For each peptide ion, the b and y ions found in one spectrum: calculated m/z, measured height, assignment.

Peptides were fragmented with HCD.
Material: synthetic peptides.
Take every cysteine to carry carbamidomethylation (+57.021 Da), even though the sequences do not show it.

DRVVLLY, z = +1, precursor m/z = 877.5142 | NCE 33
272.135 21 b2
295.165 6 y2
371.204 9 b3
470.272 9 b4
583.356 21 b5
696.440 35 b6
762.487 100 y6

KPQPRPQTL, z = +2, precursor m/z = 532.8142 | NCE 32
132.102 2 y1
226.155 10 b2
233.150 4 y2
354.214 9 b3
416.743 3 b7++
420.240 1 y7++
458.261 4 y4
467.267 4 b8++
468.767 27 y8++
607.367 2 b5
711.415 85 y6
832.479 2 b7
839.473 32 y7
936.526 100 y8

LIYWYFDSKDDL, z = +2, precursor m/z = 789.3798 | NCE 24
132.102 8 y1
227.175 82 b2
247.129 6 y2
362.156 4 y3
390.239 54 b3
490.251 7 y4
501.724 2 y8++
576.318 22 b4
577.283 19 y5
594.764 2 y9++
676.296 44 y10++
692.310 24 y6
723.832 13 b11++
739.381 12 b5
839.378 65 y7
886.450 3 b6
1001.477 3 b7
1002.441 100 y8
1088.509 2 b8
1188.521 63 y9
1216.604 3 b9
1331.631 6 b10
1351.584 87 y10
1446.658 7 b11
1464.668 3 y11

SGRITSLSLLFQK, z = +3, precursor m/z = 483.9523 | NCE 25
147.113 7 y1
258.150 9 b5++
268.166 8 y4++
275.171 11 y2
301.666 4 b6++
324.708 9 y5++
358.208 8 b7++
368.224 9 y6++
401.725 19 b8++
414.246 2 b4
422.240 60 y3
424.766 4 y7++
458.267 8 b9++
514.809 4 b10++
515.294 11 b5
535.324 100 y4
602.326 57 b6
648.408 44 y5
715.410 44 b7
735.440 100 y6
802.442 39 b8
848.524 5 y7
915.526 24 b9
935.556 3 y8
1028.610 3 b10

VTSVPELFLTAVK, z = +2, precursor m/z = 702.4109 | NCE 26
147.113 1 y1
201.123 12 b2
246.181 2 y2
288.155 6 b3
317.218 2 y3
387.224 6 b4
418.266 2 y4
509.303 24 y9++
531.350 2 y5
558.837 3 y10++
678.419 3 y6
791.503 2 y7
920.545 2 y8
1017.598 100 y9
1116.666 3 y10
1203.698 14 y11
1304.746 1 y12

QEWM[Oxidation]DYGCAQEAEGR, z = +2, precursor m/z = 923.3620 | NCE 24
175.119 3 y1
232.140 37 y2
258.108 16 b2
361.183 28 y3
432.220 33 y4
444.188 13 b3
561.263 32 y5
591.223 10 b4
689.321 17 y6
701.772 11 y12++
706.250 10 b5
760.358 29 y7
794.811 60 y13++
859.333 2 y14++
869.313 9 b6
920.389 22 y8
926.335 5 b7
977.411 100 y9
1086.366 3 b8
1140.474 32 y10
1157.403 5 b9
1255.501 36 y11
1285.461 3 b10
1402.536 13 y12
1414.504 2 b11
1588.615 6 y13

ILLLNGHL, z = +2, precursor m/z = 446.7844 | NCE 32
132.102 28 y1
227.175 100 b2
269.161 46 y2
326.182 23 y3
440.225 33 y4
553.309 53 y5
666.393 69 y6
779.477 11 y7

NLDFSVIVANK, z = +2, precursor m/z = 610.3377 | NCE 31
147.113 10 y1
228.134 88 b2
261.156 26 y2
332.193 52 y3
343.161 36 b3
431.261 50 y4
490.230 4 b4
544.345 62 y5
553.316 3 y10++
577.262 4 b5
643.414 23 y6
676.330 6 b6
730.446 45 y7
789.414 2 b7
877.514 47 y8
888.483 10 b8
992.541 100 y9
1105.625 3 y10

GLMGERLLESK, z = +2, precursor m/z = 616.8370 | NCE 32
147.113 28 y1
171.113 20 b2
234.145 100 y2
302.153 2 b3
359.175 2 b4
363.187 11 y3
466.264 8 y8++
476.271 5 y4
531.784 40 y9++
588.326 10 y10++
589.356 3 y5
644.318 9 b6
745.457 6 y6
757.403 9 b7
870.487 22 b8
874.499 5 y7
931.521 43 y8
999.529 92 b9
1062.561 41 y9
1086.561 20 b10

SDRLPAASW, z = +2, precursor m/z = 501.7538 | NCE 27
205.097 72 y1
292.129 68 y2
320.674 2 b6++
356.193 5 b7++
359.167 5 b3
363.166 2 y3
399.709 10 b8++
472.251 13 b4
531.256 6 y5
569.304 2 b5
640.341 25 b6
711.378 95 b7
798.410 100 b8